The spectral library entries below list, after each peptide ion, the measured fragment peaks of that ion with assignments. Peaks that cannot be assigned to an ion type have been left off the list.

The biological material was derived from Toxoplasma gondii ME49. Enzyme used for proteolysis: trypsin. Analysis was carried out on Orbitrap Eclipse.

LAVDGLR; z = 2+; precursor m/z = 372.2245
72.081 163 imm V
86.096 999 imm L/I
112.087 21 imm R-17
143.118 73 int. AV-28
157.133 294 a2
158.092 72 y1-17
171.112 40 int. AV
175.119 236 y1
185.128 160 b2
271.176 31 y2-17
272.123 31 int. VDG
286.140 24 int. AVD
288.203 77 y2
328.198 53 y3-17
343.158 13 int. AVDG
345.224 518 y3
443.226 51 y4-17
460.251 240 y4
542.294 27 y5-17
559.319 353 y5
613.330 36 y6-17
630.356 350 y6
Conf.: high

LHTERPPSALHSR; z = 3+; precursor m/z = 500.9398
110.071 176 imm H
112.086 18 imm R-17
175.119 56 y1
223.156 68 a2
251.150 193 b2
384.211 14 y7^2
387.199 44 int. TER
399.212 20 y3
432.739 51 y8^2
463.245 389 y12^3
494.936 161 precursor-18^3
495.265 25 b9^2
510.790 58 y9^2
566.306 20 y5-17
575.310 148 y10^2
616.827 95 y11-18^2
625.834 999 y11^2
685.359 41 y12-18^2
694.363 114 y12^2
767.420 16 y7
864.468 165 y8
Conf.: high

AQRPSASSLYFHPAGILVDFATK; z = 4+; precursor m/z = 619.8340
110.071 378 imm H
120.080 244 imm F
129.102 105 y1-18
130.086 88 y1-17
136.075 214 imm Y
147.112 123 y1
183.076 52 b2-17
185.092 58 int. PS
200.102 71 b2
226.118 137 int. PAG
230.150 95 y2-18
248.161 287 y2
263.102 92 int. DF
285.135 174 int. FH
306.168 94 b6^2
319.198 205 y3
334.139 80 int. DFA
339.204 110 int. PAGI
349.682 112 b7^2
356.206 157 b3
384.195 95 b8-18^2
430.191 64 int. PSASS
435.187 67 int. DFAT
448.198 372 int. YFH
448.259 69 y4-18
452.286 75 int. PAGIL
466.267 415 y4
522.279 99 b5-18
540.292 174 b5
561.287 74 int. LYFH
566.328 106 y11^2
581.295 615 y5
583.331 254 a6
611.328 346 b6
625.846 75 y12-18^2
626.348 140 y12-17^2
634.857 171 y12^2
673.331 225 b12^2
680.361 730 y6
698.359 222 b7
708.386 78 y13^2
757.392 190 b14^2
767.382 260 b8-18
776.884 65 b15-18^2
785.394 516 b8
789.923 292 y14^2
790.424 326 y14^2+i
793.449 315 y7
833.437 58 b16-18^2
842.436 561 b16^2
846.464 80 y15^2
846.959 108 y15^2+i
880.465 75 b9-18
889.979 149 y16^2
898.479 167 b9
963.560 135 y9
1034.584 129 y10
1061.526 64 b10
1113.616 119 y11-18
1131.643 999 y11
1208.607 222 b11
1345.672 164 b12
Conf.: fairly high

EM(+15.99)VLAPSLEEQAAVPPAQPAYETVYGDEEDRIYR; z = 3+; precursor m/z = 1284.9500
167.081 36 int. PS-18
169.096 21 int. AP
175.119 60 y1
185.091 33 int. PS
213.087 37 b2-64
259.074 210 b2-18
266.150 33 int. PPA
277.085 227 b2
280.165 32 int. PSL-18
297.156 32 int. PAQ
298.175 24 int. PSL
312.155 25 b3-64
358.143 236 b3-18
360.195 30 int. M(+15.99)VL
376.154 182 b3
394.209 107 int. PPAQ
427.220 97 int. PSLE
451.266 49 y3
461.207 24 int. PAYE
471.228 76 b4-18
489.239 56 b4
496.274 22 b5-64
532.280 28 a5
542.268 21 b5-18
556.263 63 int. PSLEE
560.276 33 b5
590.345 22 y4-17
607.369 154 y4
658.302 24 y10^2
684.322 65 int. PSLEEQ
722.395 34 y5
851.440 19 y6
962.470 45 y7-18
963.466 56 y7-17
980.481 123 y7
988.459 111 y16^2
988.961 159 y16^2+i
1088.005 24 y18^2
1136.529 62 y19^2
1137.035 120 y19^2+i
1176.056 85 y20-18^2
1176.555 222 y20-17^2
1185.061 409 y20^2
1185.561 999 y20^2+i
1234.591 37 y21^2
1235.094 92 y21^2+i
1270.117 43 y22^2
1270.612 84 y22^2+i
1298.580 29 y10-17
1305.619 30 y23^2
1425.680 21 y25-17^2
1434.195 20 y25^2
1434.686 65 y25^2+i
1498.703 32 y26^2
1638.785 36 y29-17^2
1647.276 67 y29^2
1958.891 28 y16-17
Conf.: high